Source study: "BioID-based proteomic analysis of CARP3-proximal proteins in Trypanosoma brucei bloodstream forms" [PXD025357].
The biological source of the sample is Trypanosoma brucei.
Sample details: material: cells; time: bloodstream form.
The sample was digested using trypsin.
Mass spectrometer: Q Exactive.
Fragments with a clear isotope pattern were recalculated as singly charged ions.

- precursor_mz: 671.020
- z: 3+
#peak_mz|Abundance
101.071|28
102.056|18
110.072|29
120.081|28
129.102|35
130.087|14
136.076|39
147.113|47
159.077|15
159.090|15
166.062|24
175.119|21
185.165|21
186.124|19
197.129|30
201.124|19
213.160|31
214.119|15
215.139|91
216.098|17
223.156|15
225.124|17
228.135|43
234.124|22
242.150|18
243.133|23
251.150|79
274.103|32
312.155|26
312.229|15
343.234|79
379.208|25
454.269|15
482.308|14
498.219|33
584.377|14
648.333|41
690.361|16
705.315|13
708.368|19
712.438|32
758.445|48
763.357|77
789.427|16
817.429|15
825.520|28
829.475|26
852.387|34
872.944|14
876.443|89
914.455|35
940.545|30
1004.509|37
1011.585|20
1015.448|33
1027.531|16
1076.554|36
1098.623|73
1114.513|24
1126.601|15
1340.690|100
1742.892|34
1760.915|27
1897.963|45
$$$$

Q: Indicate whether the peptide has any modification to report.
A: Negative.

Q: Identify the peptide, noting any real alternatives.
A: LHQLESVQSLLDSEREK (prob. 99%)

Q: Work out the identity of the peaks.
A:
y_1: 147.11
y_5: 648.33
y_6: 763.36
y_7: 876.44
y_9: 1076.55
y_15: 1760.92
y_16: 1897.96
b_2: 251.15
b_3: 379.21
b_6: 708.37
y_1-18: 129.10
y_1-17: 130.09
y_15-18: 1742.89
b_6-18: 690.36
b_7-18: 789.43
b_9-18: 1004.51
a_2: 223.16
immonium Q: 101.07
immonium E: 102.06
immonium H: 110.07

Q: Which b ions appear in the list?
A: b2, b3 and b6.

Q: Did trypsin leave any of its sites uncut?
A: It contains 1, located after R15.